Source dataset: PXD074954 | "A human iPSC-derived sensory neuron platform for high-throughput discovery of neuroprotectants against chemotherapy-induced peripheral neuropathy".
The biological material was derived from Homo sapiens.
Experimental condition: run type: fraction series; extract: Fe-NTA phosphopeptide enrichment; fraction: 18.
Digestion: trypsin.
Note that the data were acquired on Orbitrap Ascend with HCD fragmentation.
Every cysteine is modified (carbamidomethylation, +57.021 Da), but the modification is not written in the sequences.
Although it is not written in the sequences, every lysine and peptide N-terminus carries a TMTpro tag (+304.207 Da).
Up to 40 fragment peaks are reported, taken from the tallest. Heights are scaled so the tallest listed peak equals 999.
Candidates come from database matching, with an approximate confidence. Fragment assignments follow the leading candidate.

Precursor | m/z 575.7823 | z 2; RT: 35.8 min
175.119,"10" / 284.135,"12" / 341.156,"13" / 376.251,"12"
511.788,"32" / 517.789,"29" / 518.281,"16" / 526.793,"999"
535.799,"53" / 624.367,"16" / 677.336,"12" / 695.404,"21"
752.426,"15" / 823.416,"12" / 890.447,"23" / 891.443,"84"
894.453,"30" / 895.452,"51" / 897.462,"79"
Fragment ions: [(175.119, "y_1 +R"), (376.251, "b_1 +A"), (624.367, "b_3 +TF"), (695.404, "b_4 +A"), (752.426, "b_5 +G"), (677.336, "y_7-H3PO4"), (526.793, "parent-H3PO4++")]
Leading candidate: ATFAGGS[+79.9663]R, 98%
Modified residues: phosphorylation on S7 | Elemental formula: C40[13C]7H77N12[15N]2O17P | Calculated monoisotopic mass: 1149.5504 Da | Mass error: -0.3 ppm | Matched intensity: 71% | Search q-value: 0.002 | Protein: Protein furry homolog (FRY, Q5TBA9) | Position in protein: 2802-2809 | Residues the ladder does not order: T2-F3, G6-S7